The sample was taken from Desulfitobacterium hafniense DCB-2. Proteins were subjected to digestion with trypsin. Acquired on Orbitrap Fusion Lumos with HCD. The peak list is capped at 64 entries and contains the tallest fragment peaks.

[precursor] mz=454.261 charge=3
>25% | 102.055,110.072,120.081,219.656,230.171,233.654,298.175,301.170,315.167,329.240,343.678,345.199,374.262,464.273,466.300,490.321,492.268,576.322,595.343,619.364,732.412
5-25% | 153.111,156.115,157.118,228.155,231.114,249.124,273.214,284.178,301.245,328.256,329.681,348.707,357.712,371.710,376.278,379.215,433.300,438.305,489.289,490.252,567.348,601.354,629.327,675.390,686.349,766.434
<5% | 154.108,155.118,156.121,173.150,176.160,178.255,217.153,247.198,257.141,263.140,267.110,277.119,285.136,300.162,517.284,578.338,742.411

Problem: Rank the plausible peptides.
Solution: [TMT6plex]-VHEFEGGK[TMT6plex]
How sure: high

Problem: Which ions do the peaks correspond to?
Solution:
102.055: imm(E)
110.072: imm(H)
120.081: imm(F)
217.153: y2^2
230.171: cleaved tag
233.654: b2^2
249.124: internal EF-CO
267.110: internal HE
277.119: internal EF
298.175: b3^2
301.245: a1
329.240: b1
371.710: b4^2
376.278: y1
433.300: y2
438.305: a2
466.300: b2
490.321: y3
567.348: a3
595.343: b3
601.354: y4-H2O
619.364: y4
742.411: b4
766.434: y5

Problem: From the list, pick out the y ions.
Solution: y1, y2, y3, y4 and y5.